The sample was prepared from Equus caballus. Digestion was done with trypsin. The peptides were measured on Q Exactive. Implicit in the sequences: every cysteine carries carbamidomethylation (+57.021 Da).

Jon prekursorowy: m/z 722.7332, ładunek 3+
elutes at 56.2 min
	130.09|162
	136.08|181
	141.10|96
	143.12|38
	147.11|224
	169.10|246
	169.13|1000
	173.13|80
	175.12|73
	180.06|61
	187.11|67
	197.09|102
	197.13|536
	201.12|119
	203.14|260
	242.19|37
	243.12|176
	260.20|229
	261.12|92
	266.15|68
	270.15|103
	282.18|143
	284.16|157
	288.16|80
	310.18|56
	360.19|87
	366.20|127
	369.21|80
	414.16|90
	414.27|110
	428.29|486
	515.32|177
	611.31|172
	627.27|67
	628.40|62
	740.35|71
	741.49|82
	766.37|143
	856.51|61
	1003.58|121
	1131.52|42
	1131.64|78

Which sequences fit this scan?
VPVSLSSDHLQFDLLSPAIK
Match confidence: 98%

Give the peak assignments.
a2 (169.13), b2 (197.13), y4 (428.29), int PA (169.10), y2 (260.20), y1 (147.11), y5 (515.32), y1-17 (130.09), int PVS (284.16), int PAI (282.18), y9 (1003.58), int SL (201.12), int SLS-18 (270.15), int PA-28 (141.10), y7 (741.49), int LSPA (369.21), int SLS (288.16), int SL-28 (173.13), y10 (1131.64), int PVS-18 (266.15), int VS (187.11), y6 (628.40), y8 (856.51), y2-18 (242.19)

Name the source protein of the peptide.
Lipid-binding serum glycoprotein N-terminal domain-containing protein (LOC106782421, A0A9L0RED1), residues 219 to 238.